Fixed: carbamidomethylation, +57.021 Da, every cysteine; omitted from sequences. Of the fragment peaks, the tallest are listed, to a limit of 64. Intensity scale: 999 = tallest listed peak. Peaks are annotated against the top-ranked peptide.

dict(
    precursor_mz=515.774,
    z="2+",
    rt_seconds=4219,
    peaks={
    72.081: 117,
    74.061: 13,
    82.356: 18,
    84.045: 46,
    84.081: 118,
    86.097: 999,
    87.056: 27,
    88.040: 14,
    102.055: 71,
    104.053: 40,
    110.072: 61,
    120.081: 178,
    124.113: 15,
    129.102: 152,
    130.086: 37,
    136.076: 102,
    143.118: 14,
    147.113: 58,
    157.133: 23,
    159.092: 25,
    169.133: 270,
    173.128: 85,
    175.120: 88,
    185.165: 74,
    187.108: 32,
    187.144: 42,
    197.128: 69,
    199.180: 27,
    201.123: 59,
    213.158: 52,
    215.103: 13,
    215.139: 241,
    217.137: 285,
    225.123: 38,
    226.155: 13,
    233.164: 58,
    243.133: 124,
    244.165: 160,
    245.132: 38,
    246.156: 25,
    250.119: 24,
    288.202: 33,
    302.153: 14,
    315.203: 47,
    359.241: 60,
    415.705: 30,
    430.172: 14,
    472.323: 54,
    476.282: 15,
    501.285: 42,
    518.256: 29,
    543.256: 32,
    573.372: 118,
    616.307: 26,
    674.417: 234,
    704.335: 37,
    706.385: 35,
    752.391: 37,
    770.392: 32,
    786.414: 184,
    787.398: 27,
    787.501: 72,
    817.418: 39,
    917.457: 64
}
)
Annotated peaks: 86.097: immonium L/I, 217.137: a2, 786.414: y7, 244.165: y2, 129.102: y1-H2O, 84.081: immonium K-NH3, 917.457: y8, 147.113: y1, 315.203: y3, 501.285: y4, 104.053: immonium M, 245.132: b2, 130.086: y1-NH3, 616.307: y5, 159.092: immonium W, 88.040: immonium D, 302.153: b3, 226.155: y2-H2O
Best candidate: IMGIDWAPK
Reliability: 99%
Not ruled out: none
Mods: none
Calculated mass: 1029.5317 Da
Share of listed intensity explained: 44%
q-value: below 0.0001
From protein: Actin-related protein 2/3 complex subunit (100118079, A0A7M7M205)
Residues: 56-64
Species: Nasonia vitripennis

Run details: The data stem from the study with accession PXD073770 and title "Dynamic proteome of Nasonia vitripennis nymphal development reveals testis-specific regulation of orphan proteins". The sample derives from Nasonia vitripennis. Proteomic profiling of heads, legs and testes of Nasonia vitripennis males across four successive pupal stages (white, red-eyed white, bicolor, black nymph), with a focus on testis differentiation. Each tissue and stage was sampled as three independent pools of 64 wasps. The digest was prepared with trypsin. Instrument used: Q Exactive HF.